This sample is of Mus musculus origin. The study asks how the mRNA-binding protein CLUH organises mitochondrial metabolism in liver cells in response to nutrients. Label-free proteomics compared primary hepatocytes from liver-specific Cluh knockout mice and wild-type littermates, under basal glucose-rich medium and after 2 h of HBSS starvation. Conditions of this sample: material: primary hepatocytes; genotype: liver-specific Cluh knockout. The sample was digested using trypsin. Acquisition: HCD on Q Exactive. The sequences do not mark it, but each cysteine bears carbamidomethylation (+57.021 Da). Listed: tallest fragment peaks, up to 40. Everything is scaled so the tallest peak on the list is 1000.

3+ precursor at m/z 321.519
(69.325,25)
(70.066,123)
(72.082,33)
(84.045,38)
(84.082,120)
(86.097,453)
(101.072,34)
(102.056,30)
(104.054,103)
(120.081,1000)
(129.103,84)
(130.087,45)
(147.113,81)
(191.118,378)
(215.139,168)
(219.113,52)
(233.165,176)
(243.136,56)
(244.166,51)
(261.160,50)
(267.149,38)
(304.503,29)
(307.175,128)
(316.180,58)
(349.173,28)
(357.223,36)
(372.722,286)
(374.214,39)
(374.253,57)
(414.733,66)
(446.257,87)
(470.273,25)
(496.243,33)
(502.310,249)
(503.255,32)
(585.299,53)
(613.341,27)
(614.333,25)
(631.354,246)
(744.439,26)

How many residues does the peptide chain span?
8 residues long.

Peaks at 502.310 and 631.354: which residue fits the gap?
Between the peaks lies a gap of 129.044, matching glutamate (E), for which the residue mass is 129.043.

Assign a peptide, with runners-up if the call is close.
AFLEQARK, probability 99%

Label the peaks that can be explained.
84.05 immonium E-H2O, 84.08 immonium K-NH3, 86.10 immonium L/I, 101.07 immonium Q, 102.06 immonium E, 120.08 immonium F, 129.10 y1-H2O, 130.09 y1-NH3, 147.11 y1, 191.12 a2, 215.14 int LE-CO, 219.11 b2, 233.17 int FL-CO, 243.14 int LE, 261.16 int FL, 307.18 y5-H2O²⁺, 316.18 y5²⁺, 357.22 y3-NH3, 372.72 y6²⁺, 374.25 y3, 446.26 y7²⁺, 502.31 y4, 613.34 y5-H2O, 614.33 y5-NH3, 631.35 y5, 744.44 y6